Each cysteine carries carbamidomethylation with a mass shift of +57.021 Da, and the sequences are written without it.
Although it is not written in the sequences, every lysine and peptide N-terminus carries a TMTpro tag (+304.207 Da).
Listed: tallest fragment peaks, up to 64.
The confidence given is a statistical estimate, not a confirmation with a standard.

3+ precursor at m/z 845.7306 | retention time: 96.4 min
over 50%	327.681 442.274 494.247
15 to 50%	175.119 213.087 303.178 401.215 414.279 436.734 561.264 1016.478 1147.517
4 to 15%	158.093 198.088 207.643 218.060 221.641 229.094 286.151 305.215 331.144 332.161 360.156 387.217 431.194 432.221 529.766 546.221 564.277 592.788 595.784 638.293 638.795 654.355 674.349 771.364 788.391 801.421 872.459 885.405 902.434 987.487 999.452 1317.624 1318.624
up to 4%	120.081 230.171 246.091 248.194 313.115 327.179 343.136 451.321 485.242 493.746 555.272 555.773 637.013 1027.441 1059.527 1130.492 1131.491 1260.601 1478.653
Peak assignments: 120.08 F immonium, 158.09 y1-NH3, 175.12 y1, 213.09 internal-PD, 218.06 internal-CG, 221.64 b1²⁺, 229.09 internal-NN, 246.09 internal-MN, 286.15 y2-NH3, 303.18 y2, 305.22 cleaved tag, 327.68 b3²⁺, 331.14 internal-CGL, 343.14 internal-NNN, 360.16 internal-PDF, 401.22 b4²⁺, 414.28 a1, 431.19 internal-PDFA, 432.22 y3, 436.73 b5²⁺, 442.27 b1, 485.24 b6-H2O²⁺, 494.25 b6²⁺, 529.77 b7²⁺, 546.22 internal-PDFAD, 561.26 y4, 638.29 b9²⁺, 638.80 b9²⁺ isotope, 654.36 b3, 674.35 y5, 771.36 y6-NH3, 788.39 y6, 801.42 b4, 872.46 b5, 885.41 y7-NH3, 902.43 y7, 987.49 b6, 999.45 y8-NH3, 1016.48 y8, 1130.49 y9-NH3, 1131.49 y9-NH3 isotope, 1147.52 y9, 1260.60 y10, 1317.62 y11, 1318.62 y11 isotope
Top hit: HPDFADACGLMNNNIEEQR (confidence 99%)
Calculated mass: 2534.1603 Da
Precursor mass error: +3.8 ppm
Share of listed intensity explained: 88%
Cleavages seen: 17 of 18
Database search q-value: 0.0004
Protein match: Dynamin-1-like protein (Dnm1l, O35303)
Location: 511-529
Taxon: Rattus norvegicus
Neutral mass: 2534.170 Da

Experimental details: Taxon: Rattus norvegicus. The protease used was trypsin. MS/MS on Orbitrap Fusion, fragmentation by HCD.